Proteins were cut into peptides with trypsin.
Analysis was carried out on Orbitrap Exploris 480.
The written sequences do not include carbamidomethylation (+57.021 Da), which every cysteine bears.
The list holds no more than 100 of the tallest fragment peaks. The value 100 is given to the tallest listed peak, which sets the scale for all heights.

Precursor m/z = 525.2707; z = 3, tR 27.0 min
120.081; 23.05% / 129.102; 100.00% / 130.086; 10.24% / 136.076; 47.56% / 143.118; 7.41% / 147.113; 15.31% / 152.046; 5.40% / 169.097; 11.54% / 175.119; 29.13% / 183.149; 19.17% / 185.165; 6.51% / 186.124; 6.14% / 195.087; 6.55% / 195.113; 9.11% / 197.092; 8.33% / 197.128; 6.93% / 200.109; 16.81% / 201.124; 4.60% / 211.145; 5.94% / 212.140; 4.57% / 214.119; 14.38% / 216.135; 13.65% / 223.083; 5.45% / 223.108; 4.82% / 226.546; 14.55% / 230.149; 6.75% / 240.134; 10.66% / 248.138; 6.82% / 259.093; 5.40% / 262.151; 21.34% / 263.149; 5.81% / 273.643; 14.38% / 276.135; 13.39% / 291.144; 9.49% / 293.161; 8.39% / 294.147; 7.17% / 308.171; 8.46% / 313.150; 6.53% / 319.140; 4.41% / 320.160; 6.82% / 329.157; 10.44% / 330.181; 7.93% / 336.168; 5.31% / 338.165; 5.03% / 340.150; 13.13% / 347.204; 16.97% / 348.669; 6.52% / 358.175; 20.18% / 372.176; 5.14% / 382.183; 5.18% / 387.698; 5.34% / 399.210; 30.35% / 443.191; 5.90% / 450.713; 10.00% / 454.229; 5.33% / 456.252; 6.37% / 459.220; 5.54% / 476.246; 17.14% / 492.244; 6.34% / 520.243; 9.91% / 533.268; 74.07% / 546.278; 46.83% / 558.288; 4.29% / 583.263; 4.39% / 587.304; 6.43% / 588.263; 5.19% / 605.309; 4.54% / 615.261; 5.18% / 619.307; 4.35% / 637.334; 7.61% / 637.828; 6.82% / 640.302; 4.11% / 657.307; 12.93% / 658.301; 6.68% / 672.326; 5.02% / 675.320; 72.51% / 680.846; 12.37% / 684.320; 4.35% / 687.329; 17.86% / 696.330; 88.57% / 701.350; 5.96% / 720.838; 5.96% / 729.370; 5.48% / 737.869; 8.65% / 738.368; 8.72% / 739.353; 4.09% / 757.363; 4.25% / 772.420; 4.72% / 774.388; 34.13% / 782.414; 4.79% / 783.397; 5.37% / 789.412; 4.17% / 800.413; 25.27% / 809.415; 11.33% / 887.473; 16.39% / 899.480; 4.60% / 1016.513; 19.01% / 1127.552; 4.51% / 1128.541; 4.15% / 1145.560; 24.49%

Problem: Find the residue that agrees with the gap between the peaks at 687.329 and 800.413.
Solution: The gap is 113.084, which matches leucine or isoleucine (L/I), residue mass 113.084.

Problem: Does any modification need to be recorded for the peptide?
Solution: No reportable modification.

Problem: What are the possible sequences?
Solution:
1. VNSKEELVEFHSR, probability 99%

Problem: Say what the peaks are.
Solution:
175.119 → y1
262.151 → y2
399.210 → y3
200.109 → y3 2+
546.278 → y4
273.643 → y4 2+
675.320 → y5
338.165 → y5 2+
774.388 → y6
387.698 → y6 2+
887.473 → y7
1016.513 → y8
1145.560 → y9
637.334 → y10 2+
680.846 → y11 2+
737.869 → y12 2+
492.244 → y12 3+
214.119 → b2
558.288 → b5
687.329 → b6
800.413 → b7
899.480 → b8
382.183 → y3-NH3
657.307 → y5-H2O
658.301 → y5-NH3
329.157 → y5-H2O 2+
757.363 → y6-NH3
1127.552 → y9-H2O
1128.541 → y9-NH3
197.092 → b2-NH3
186.124 → a2
772.420 → a7
372.176 → int EEL
459.220 → int NSKE
120.081 → Imm-F
738.368 → y12 2+ 13C